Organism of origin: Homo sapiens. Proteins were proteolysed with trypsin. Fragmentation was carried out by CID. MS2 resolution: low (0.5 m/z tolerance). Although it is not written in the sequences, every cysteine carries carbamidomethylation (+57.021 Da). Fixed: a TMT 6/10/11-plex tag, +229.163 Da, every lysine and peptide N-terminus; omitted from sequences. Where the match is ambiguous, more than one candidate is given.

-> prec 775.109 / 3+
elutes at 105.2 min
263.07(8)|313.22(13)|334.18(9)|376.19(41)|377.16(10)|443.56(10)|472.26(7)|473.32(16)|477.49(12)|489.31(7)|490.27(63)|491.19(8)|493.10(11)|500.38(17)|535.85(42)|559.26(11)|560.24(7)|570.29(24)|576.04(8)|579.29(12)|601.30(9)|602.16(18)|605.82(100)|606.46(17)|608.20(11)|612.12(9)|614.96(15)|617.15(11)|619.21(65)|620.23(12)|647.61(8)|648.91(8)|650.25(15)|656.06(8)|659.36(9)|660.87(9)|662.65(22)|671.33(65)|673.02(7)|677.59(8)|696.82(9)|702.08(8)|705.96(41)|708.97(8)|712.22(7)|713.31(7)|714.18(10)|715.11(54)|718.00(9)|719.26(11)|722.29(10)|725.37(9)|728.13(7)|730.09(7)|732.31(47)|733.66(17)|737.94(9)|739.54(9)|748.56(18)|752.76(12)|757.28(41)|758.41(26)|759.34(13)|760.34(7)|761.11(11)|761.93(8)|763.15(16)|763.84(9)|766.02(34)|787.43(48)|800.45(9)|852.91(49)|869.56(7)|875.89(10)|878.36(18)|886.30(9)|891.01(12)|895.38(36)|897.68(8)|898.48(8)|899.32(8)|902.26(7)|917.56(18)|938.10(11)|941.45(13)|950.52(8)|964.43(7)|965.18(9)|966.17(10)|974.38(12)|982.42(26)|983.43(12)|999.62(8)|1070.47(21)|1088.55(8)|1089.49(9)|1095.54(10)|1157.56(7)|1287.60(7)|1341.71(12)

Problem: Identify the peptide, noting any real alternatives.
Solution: MVVAQQLASALSYLENK (0.99)

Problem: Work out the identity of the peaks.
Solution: {"y1": 376.19, "y1 isotope": 377.16, "y2-H2O": 472.26, "y2": 490.27, "y2 isotope": 491.19, "b8++": 535.85, "b3": 559.26, "b9-H2O++": 570.29, "b9++": 579.29, "b10-H2O++": 605.82, "b10++": 614.96, "y3": 619.21, "y3 isotope": 620.23, "b11++": 671.33, "b12-H2O++": 705.96, "b12++": 715.11, "y11++": 719.26, "y4": 732.31, "b13-H2O++": 787.43, "b14++": 852.91, "y5-NH3": 878.36, "b6": 886.30, "y5": 895.38, "b15++": 917.56, "y6-H2O": 964.43, "b16++": 974.38, "y6": 982.42, "y6 isotope": 983.43, "b7": 999.62, "b8": 1070.47, "y7": 1095.54, "b9": 1157.56, "b11": 1341.71}

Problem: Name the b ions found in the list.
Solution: b3, b6, b7, b8, b9, b10, b11, b12, b14, b15 and b16.